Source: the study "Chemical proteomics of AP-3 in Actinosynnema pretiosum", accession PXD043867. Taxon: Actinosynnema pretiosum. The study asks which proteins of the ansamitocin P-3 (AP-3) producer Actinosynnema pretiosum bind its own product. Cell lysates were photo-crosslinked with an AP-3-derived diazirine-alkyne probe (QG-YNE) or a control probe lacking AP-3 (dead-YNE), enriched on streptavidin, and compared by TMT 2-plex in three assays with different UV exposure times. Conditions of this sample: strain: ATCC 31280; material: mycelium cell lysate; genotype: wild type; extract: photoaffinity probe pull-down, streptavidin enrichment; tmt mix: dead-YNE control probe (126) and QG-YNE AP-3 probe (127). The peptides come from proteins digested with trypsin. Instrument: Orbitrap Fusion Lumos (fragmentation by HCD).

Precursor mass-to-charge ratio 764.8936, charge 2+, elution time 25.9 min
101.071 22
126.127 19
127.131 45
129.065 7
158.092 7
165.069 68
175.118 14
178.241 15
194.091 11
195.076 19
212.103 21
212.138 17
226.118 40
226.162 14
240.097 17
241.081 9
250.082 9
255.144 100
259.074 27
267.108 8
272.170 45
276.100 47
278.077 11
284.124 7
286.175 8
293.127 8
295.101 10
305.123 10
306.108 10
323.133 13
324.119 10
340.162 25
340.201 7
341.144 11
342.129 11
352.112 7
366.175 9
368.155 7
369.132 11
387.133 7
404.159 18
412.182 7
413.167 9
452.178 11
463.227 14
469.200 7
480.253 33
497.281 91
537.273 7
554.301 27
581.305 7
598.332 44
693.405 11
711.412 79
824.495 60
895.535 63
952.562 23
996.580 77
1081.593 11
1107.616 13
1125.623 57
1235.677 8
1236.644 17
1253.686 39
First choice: M[+15.9949]QQETAILTPQPR
Confidence: confident, 99%
Mods: oxidation on M1 | Calculated mass: 1527.7715 Da | Error: +0.7 ppm | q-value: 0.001 | Source protein: CmpX (KCV87_13805, A0AA45R6T4) | Residues the ladder does not order: M1-Q2, P10-Q11
Labelled peaks: 101.071 = imm Q; 158.092 = y1-NH3; 175.118 = y1; 212.103 = b2-CH4SO; 226.118 = int. PQ; 255.144 = y2-NH3; 259.074 = b2-NH3; 272.170 = y2; 276.100 = b2; 286.175 = int. TAI; 340.162 = b3-CH4SO; 387.133 = b3-NH3; 404.159 = b3; 469.200 = b4-CH4SO; 480.253 = y4-NH3; 497.281 = y4; 581.305 = y5-NH3; 598.332 = y5; 693.405 = y6-H2O; 711.412 = y6; 824.495 = y7; 895.535 = y8; 996.580 = y9; 1107.616 = y10-H2O; 1125.623 = y10; 1235.677 = y11-H2O; 1236.644 = y11-NH3; 1253.686 = y11